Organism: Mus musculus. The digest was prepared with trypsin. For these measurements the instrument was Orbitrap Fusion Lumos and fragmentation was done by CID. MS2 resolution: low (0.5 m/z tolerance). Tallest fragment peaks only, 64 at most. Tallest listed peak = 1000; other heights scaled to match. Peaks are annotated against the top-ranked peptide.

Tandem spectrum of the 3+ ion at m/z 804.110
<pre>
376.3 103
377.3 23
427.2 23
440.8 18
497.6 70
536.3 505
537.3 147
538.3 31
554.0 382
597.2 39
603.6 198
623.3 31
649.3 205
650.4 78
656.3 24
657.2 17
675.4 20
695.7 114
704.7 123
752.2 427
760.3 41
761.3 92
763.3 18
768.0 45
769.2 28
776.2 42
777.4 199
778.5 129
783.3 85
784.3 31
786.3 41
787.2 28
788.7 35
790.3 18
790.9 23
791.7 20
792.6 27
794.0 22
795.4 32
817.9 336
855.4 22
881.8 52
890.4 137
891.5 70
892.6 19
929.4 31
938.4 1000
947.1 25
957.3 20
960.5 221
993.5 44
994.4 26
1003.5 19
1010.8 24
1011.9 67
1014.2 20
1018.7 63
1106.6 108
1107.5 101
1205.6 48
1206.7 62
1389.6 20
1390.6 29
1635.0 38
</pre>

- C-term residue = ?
  Lysine, symbol K.

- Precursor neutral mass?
  Result 2409.308 Da; calc: (m/z − 1.00728) × 3.

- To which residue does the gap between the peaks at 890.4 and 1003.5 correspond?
  Gap 113.1: leucine or isoleucine (L/I), residue mass 113.1.

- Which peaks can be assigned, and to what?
  y1 +K(tmt) (376.3), y2 +C(cam) (536.3), y3 +L (649.3), y4 +Q (777.4), y5 +I (890.4), y6 +L (1003.5), b3 +(tmt)-ETY (623.3), b4 +C(cam) (783.3), b6 +PL (993.5), b7 +I (1106.6), b7^2 (554.0), b10^2 +VDS (704.7), b11^2 +L (761.3), b12^2 +I (817.9), b14^2 +QL (938.4), b11-H2O^2 (752.2), y8^2 or b8^2 (603.6), y1 iso1 (377.3), y2 iso1 (537.3), y3 iso1 (650.4), y4 iso1 (778.5), b4 iso1 (784.3), y5 iso1 (891.5), b6 iso1 (994.4)

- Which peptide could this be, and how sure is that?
  (tmt)-ETYC(cam)PLIVDSLIQLC(cam)K(tmt)
Reliability: almost certain, 99%

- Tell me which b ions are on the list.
  b3, b4, b6, b7, b10, b11, b12 and b14.

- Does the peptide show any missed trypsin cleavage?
  No, none.

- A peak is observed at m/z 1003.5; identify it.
  The peak at m/z 1003.5 belongs to y6, i.e. the last 6 residues (LIQLCK), charge 1+.

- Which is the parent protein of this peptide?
  Large ribosomal subunit protein mL37 (Mrpl37, Q921S7), residues 174 to 189.